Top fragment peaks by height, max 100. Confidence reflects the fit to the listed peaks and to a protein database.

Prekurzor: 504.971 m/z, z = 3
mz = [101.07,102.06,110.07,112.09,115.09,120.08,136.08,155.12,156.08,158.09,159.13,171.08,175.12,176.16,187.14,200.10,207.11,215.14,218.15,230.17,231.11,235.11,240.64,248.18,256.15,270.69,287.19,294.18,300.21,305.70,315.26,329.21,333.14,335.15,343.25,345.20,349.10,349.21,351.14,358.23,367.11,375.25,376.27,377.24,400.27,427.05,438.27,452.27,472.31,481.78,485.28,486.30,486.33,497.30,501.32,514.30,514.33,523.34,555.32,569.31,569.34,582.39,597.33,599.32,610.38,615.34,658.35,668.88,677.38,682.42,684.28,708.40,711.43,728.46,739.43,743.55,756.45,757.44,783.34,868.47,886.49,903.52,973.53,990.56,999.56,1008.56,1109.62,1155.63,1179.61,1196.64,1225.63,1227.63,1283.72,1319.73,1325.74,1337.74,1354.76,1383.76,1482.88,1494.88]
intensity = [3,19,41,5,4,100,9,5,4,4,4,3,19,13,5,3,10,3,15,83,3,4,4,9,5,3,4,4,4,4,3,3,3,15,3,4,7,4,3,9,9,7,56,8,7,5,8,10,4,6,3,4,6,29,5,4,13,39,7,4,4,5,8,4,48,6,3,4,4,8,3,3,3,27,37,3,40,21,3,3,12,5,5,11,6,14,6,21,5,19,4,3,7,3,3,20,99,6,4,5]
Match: [+229.1629]-QRLEFSFK[+229.1629]
Posterior probability: 0.99
Modifications: a TMT 6/10/11-plex tag on the N-terminus and a TMT 6/10/11-plex tag on K8
Theoretical neutral mass: 1511.8866 Da
Cleavages seen: 7 of 7
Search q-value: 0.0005
From protein: Perlecan-like protein (NEMVEDRAFT_v1g213715, A7SKK7)
Location: 131-138
What each peak is: 101.07: imm Q | 102.06: imm E | 112.09: imm R-NH3 | 120.08: imm F | 230.17: tag ion | 305.70: y3 2+ | 358.23: b1 | 376.27: y1 | 452.27: b5 2+ | 486.33: a2 | 497.30: b2-NH3 | 514.33: b2 | 523.34: y2 | 569.31: b7 2+ | 569.34: y7-H2O 2+ | 610.38: y3 | 728.46: a4 | 739.43: b4-NH3 | 756.45: b4 | 757.44: y4 | 868.47: y5-H2O | 886.49: y5 | 903.52: b5 | 973.53: b6-NH3 | 990.56: b6 | 999.56: y6

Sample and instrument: organism=Nematostella vectensis. Sample details: material: decellularized mesoglea (extracellular matrix). Proteolysis was carried out with trypsin. Analysis was carried out on Q Exactive.